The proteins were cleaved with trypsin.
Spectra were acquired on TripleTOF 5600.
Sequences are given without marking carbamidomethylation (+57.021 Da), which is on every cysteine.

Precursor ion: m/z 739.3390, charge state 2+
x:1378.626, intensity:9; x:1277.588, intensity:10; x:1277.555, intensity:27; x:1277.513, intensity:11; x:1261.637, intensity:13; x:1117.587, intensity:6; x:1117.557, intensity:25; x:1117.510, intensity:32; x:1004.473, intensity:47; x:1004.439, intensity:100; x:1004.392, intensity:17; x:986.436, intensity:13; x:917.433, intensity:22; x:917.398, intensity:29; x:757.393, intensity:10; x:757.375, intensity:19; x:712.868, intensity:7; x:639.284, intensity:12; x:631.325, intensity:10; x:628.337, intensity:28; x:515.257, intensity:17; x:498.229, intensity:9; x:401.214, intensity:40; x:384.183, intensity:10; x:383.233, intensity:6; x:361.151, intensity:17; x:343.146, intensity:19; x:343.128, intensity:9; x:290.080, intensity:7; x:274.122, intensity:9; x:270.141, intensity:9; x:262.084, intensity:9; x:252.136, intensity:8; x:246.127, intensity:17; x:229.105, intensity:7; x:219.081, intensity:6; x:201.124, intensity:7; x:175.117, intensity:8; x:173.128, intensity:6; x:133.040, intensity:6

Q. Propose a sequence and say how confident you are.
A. VTCLSCELNPER (almost certain)

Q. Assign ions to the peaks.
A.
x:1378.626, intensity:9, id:y11; x:1277.588, intensity:10, id:none; x:1277.555, intensity:27, id:y10; x:1277.513, intensity:11, id:none; x:1261.637, intensity:13, id:none; x:1117.587, intensity:6, id:none; x:1117.557, intensity:25, id:none; x:1117.510, intensity:32, id:y9; x:1004.473, intensity:47, id:none; x:1004.439, intensity:100, id:y8; x:1004.392, intensity:17, id:none; x:986.436, intensity:13, id:y8-H2O; x:917.433, intensity:22, id:none; x:917.398, intensity:29, id:y7; x:757.393, intensity:10, id:none; x:757.375, intensity:19, id:y6; x:712.868, intensity:7, id:none; x:639.284, intensity:12, id:y10++; x:631.325, intensity:10, id:none; x:628.337, intensity:28, id:y5; x:515.257, intensity:17, id:y4; x:498.229, intensity:9, id:y4-NH3; x:401.214, intensity:40, id:y3; x:384.183, intensity:10, id:y3-NH3; x:383.233, intensity:6, id:none; x:361.151, intensity:17, id:b3; x:343.146, intensity:19, id:b3-H2O; x:343.128, intensity:9, id:none; x:290.080, intensity:7, id:int CE; x:274.122, intensity:9, id:int CL; x:270.141, intensity:9, id:none; x:262.084, intensity:9, id:int TC; x:252.136, intensity:8, id:none; x:246.127, intensity:17, id:int CL-CO; x:229.105, intensity:7, id:none; x:219.081, intensity:6, id:none; x:201.124, intensity:7, id:b2; x:175.117, intensity:8, id:y1; x:173.128, intensity:6, id:a2; x:133.040, intensity:6, id:none